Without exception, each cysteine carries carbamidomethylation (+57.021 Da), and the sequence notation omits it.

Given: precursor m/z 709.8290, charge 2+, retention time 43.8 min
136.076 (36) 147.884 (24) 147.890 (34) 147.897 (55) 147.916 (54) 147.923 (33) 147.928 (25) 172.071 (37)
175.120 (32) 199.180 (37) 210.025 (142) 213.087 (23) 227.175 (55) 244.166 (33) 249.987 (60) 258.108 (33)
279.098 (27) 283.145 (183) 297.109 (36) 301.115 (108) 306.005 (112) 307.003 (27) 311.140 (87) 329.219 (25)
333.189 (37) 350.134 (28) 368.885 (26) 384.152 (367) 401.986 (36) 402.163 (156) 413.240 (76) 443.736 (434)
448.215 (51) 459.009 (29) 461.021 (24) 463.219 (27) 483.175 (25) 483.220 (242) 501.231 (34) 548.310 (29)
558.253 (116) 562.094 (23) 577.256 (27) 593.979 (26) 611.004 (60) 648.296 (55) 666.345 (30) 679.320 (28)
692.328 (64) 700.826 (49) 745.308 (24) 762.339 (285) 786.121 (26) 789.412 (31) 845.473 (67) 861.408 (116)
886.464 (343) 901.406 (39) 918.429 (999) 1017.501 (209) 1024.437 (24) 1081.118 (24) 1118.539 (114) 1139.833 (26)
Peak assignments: 172.071 is b2, 175.120 is y1, 301.115 is b3, 333.189 is y3, 384.152 is b4-H2O, 402.163 is b4, 448.215 is y4, 483.220 is b5-H2O, 501.231 is b5, 558.253 is b6, 577.256 is y5, 648.296 is y6, 700.826 is p-H2O²⁺, 745.308 is y7-NH3, 762.339 is y7, 861.408 is y8, 901.406 is y9-NH3, 918.429 is y9, 1017.501 is y10, 1118.539 is y11
Possible peptides: {"[+43.0058]-GAETVGVNAEDASR": "probable"}
PTMs: carbamylation on the N-terminus | Formula: C55H91N19O25 | Calculated mass: 1417.6433 Da | Share of listed intensity explained: 54% | Bonds covered: 11 of 13 | Source protein: Citrate (Re)-synthase (cbdbA1708, P0DO96) | Taxon: Dehalococcoides mccartyi | Precursor neutral mass: 1417.643 Da | Residues whose order the peaks leave open: G1-A2, A12-S13

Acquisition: Taxon: Dehalococcoides mccartyi CBDB1. Sample details: strain: CBDB1; material: cells; medium: carbonate-buffered synthetic medium with acetate, hydrogen and 1,2,3-trichlorobenzene. Enzyme: trypsin.